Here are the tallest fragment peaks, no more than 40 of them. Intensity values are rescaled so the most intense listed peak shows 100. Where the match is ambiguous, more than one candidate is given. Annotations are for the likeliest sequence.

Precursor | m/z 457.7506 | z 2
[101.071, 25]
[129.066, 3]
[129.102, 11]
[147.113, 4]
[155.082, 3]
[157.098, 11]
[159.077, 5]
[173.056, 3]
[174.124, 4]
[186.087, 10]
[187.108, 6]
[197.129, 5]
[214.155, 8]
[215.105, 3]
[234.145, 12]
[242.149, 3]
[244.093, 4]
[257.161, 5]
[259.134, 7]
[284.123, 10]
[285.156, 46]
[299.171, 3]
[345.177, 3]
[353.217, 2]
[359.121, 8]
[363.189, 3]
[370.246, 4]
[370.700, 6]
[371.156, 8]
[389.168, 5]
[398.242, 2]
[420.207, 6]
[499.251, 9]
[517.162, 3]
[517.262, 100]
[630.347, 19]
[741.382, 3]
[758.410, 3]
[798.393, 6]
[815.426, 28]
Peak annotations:
  147.113 y1+ +K
  234.145 y2+ +S
  363.189 y3+ +E
  420.207 y4+ +G
  517.262 y5+ +P
  259.134 y5++
  630.347 y6+ +I
  758.410 y7+ +Q
  815.426 y8+ +G
  157.098 b2+ +VG
  285.156 b3+ +Q
  398.242 b4+ +I
  345.177 y3-H2O+
  499.251 y5-H2O+
  741.382 y7-NH3+
  370.700 y7-H2O++
  798.393 y8-NH3+
  129.102 a2+
  257.161 a3+
  370.246 a4+
  155.082 int PG
  186.087 int GQ
  214.155 int QI-CO
  242.149 int QI
  284.123 int PGE
  299.171 int GQI
  371.156 int PGES
  101.071 imm. Q
Candidates, best first: {"VGQIPGESK": "almost certain, 99%"}
Theoretical neutral mass: 913.4869 Da
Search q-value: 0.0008
Peptide ends: one end was not made by the enzyme

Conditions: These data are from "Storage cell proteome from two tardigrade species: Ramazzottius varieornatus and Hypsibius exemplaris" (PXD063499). Species listed for the study: Ramazzottius varieornatus and Hypsibius exemplaris. The sample: material: storage cells; treatment: starved 48 h. The peptides result from digestion with trypsin. Instrument and fragmentation method: Orbitrap Exploris 480, HCD.